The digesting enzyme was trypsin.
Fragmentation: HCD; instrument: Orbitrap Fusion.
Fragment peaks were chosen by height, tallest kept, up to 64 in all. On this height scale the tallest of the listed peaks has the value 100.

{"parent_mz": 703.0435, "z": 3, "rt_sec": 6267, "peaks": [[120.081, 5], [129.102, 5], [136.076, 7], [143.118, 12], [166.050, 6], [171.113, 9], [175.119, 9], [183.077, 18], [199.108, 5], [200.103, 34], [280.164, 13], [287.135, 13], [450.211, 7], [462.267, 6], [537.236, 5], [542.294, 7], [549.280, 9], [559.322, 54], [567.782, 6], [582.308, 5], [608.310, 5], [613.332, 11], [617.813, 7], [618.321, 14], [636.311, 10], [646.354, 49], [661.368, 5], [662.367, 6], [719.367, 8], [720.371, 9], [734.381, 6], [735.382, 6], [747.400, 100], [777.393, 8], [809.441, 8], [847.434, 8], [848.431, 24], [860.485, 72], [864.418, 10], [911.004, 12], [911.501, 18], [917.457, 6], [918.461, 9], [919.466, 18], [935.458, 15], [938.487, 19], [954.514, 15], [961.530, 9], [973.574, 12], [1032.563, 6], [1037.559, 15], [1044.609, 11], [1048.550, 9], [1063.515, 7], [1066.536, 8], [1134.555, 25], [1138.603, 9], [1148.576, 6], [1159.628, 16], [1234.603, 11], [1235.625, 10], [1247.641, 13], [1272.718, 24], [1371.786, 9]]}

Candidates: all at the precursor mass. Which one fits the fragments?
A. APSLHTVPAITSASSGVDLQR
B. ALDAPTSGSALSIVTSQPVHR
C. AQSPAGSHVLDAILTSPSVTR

Candidate C. Matches among the b and y ions: 1 for A, 1 for B and 20 for C.

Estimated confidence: very strong, 99%
Matched peaks:
* 175.119 = y1
* 183.077 = b2-NH3
* 200.103 = b2
* 280.164 = y5++
* 287.135 = b3
* 450.211 = internal-PAGSH
* 462.267 = y4
* 542.294 = y5-NH3
* 549.280 = internal-PAGSHV
* 559.322 = y5
* 567.782 = b12++
* 646.354 = y6
* 747.400 = y7
* 860.485 = y8
* 911.004 = y18++
* 911.501 = y18++ isotope
* 954.514 = y19++
* 973.574 = y9
* 1044.609 = y10
* 1063.515 = b11
* 1134.555 = b12
* 1159.628 = y11
* 1247.641 = b13
* 1272.718 = y12
* 1371.786 = y13